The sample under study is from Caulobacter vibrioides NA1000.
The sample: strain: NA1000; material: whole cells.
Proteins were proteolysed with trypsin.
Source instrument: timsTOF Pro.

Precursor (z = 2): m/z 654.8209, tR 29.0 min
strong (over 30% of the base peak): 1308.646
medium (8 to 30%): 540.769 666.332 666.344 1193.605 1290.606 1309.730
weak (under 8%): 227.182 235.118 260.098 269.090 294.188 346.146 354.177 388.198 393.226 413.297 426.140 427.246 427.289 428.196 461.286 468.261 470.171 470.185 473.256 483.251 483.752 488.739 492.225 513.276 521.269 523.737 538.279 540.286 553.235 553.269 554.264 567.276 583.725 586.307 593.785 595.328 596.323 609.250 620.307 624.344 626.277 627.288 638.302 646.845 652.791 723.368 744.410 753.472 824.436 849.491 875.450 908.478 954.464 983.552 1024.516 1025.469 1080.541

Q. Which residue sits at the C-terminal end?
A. R (arginine).

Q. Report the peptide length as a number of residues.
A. It contains 11 residues.

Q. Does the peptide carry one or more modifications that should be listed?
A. Yes, carbamidomethylation on C8.

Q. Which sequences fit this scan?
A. DLDGNKLC(+57.02)AFR [high]

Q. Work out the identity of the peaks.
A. 393.23 = y3 | 666.34 = y5 | 908.48 = y7 | 483.25 = y8(2+) | 1080.54 = y9 | 540.77 = y9(2+) | 1193.61 = y10 | 626.28 = b6-17 | 1308.65 = parent | 483.75 = y8(2+) M+1